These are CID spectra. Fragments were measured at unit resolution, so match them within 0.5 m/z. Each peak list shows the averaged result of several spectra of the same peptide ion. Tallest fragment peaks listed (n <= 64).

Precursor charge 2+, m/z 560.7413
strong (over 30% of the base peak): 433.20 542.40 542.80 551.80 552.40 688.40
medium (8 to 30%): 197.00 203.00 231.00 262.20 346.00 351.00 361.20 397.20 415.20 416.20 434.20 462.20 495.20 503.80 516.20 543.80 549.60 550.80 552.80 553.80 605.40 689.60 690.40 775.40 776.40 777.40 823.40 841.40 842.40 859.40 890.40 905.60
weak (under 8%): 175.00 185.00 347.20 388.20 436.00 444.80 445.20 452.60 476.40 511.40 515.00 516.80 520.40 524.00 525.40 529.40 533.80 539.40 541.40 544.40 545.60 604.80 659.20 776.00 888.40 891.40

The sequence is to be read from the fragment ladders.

The precursor has m/z 560.7413 and charge 2+, which gives a neutral mass of 1119.468 Da.

y fragments, read from the C-terminus, starting with one water and one proton (19.018):
y1 175.00: +155.98 = R
y2 262.20: +87.20 = S
y3 361.20: +99.00 = V
y4 462.20: +101.00 = T
y6 688.40: +226.20 = possibly E + P, or L/I + L/I (order not shown)
y7 775.40: +87.00 = S
y8 890.40: +115.00 = D
MH+ - last y ion: 230.08 = possibly D + D, or E + T, or M + V (order not shown)

b ladder, starting at 1.007 for a proton, read from the N-terminus:
b2 231.00: +229.99 = possibly D + D, or E + T, or M + V (order not shown)
b3 346.00: +115.00 = D
b4 433.20: +87.20 = S
b6 659.20: +226.00 = possibly E + P, or L/I + L/I (order not shown)
b8 859.40: +200.20 = possibly A + E, or C + P, or L/I + S, or T + V (order not shown)
Going from the last b ion to the whole peptide (MH+ minus water): 243.06 = possibly D + K/Q, or E + N, or G + W, or R + S (order not shown)

From these steps alone: {229.99}DS{226.00}TVSR.

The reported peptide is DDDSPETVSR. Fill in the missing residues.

DD accounts for the 229.99 gap (calc. 230.054).
PE accounts for the 226.00 gap (calc. 226.095).
Its calculated mass is 1119.468 Da, and the precursor gives 1119.468.

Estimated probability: 0.99
Matched peaks: y1 at 175.00, a2 at 203.00, b2 at 231.00, y2 at 262.20, b3 at 346.00, y3 at 361.20, y7^2 at 388.20, b4-18 at 415.20, b4 at 433.20, b4 isotope at 434.20, y4-17 at 445.20, y4 at 462.20, precursor-18^2 at 551.80, b6 at 659.20, y6 at 688.40, y6 isotope at 689.60, y7 at 775.40, b8-18 at 841.40, b8 at 859.40, y8 at 890.40, y8 isotope at 891.40